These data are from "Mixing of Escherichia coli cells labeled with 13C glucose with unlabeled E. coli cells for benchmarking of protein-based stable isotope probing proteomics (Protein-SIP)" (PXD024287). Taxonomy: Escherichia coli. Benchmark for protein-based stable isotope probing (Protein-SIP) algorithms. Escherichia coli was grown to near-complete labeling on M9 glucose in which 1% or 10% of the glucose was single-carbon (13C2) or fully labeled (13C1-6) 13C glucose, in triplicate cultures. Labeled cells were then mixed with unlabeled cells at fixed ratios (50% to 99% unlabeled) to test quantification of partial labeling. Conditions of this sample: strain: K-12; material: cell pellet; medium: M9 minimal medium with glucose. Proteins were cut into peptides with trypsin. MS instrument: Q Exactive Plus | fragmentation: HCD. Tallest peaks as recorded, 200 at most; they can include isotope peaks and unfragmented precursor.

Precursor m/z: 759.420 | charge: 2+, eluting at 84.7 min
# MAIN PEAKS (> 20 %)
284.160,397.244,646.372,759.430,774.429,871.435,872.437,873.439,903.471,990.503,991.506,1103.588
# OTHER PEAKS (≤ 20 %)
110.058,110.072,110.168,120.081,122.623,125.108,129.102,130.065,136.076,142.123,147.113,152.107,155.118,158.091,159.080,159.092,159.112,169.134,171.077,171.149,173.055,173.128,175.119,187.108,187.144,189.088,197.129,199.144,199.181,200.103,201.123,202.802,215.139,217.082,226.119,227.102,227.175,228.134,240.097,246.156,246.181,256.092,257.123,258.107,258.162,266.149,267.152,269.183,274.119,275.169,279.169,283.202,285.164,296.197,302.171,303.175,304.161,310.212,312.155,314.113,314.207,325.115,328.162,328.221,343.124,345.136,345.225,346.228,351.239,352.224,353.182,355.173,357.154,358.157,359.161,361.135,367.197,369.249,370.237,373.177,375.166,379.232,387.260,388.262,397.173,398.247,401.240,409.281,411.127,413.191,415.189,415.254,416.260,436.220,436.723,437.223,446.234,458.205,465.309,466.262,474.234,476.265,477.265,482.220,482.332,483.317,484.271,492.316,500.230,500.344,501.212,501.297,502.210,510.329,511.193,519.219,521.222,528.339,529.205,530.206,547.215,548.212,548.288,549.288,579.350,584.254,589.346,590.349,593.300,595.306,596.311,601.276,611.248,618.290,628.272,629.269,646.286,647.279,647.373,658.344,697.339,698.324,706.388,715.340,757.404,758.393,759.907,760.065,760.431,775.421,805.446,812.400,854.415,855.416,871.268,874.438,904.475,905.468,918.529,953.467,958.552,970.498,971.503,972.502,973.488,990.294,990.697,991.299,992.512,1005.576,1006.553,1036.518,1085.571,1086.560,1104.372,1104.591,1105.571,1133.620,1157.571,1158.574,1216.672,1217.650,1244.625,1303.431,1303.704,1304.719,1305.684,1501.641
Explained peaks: 175.119 y1, 246.156 y2, 345.225 y3, 476.265 y4, 589.346 y5, 646.372 y6, 774.429 y7, 903.471 y8, 990.503 y9, 1103.588 y10, 1216.672 y11, 1303.704 y12, 215.139 b2, 302.171 b3, 415.254 b4, 528.339 b5, 158.091 y1-NH3, 757.404 y7-NH3, 972.502 y9-H2O, 1085.571 y10-H2O, 1086.560 y10-NH3, 197.129 b2-H2O, 284.160 b3-H2O, 397.244 b4-H2O, 510.329 b5-H2O, 187.144 a2, 387.260 a4, 500.344 a5, 171.077 internal TS-H2O, 173.128 internal SL-CO, 189.088 internal TS, 199.181 internal LL-CO, 201.123 internal SL, 217.082 internal SE, 227.175 internal LL, 240.097 internal EQ-H2O, 258.107 internal EQ, 296.197 internal SLL-H2O, 314.207 internal SLL, 401.240 internal SLLS, 285.164 b3-H2O iso1, 303.175 b3 iso1, 346.228 y3 iso1, 388.262 a4 iso1, 398.247 b4-H2O iso1, 416.260 b4 iso1, 477.265 y4 iso1, 590.349 y5 iso1, 647.373 y6 iso1, 904.475 y8 iso1, 991.506 y9 iso1, 992.512 y9 iso2, 1104.591 y10 iso1
First choice: LTSLLSEQGIMVAR, 99%
Backbone bonds with an ion: 12 of 13
From protein: RNA polymerase sigma-54 factor (rpoN, P24255)
Protein positions: 442-455
Protein's organism: Escherichia coli
Residues whose order the peaks leave open: L1-T2
Looks chimeric with: GDTSWVPPEMIER [z=2] - 173.055 b2, 304.161 y2, 361.135 b4, 547.215 b5, 548.288 y4, 646.286 b6, 871.435 y7, 970.498 y8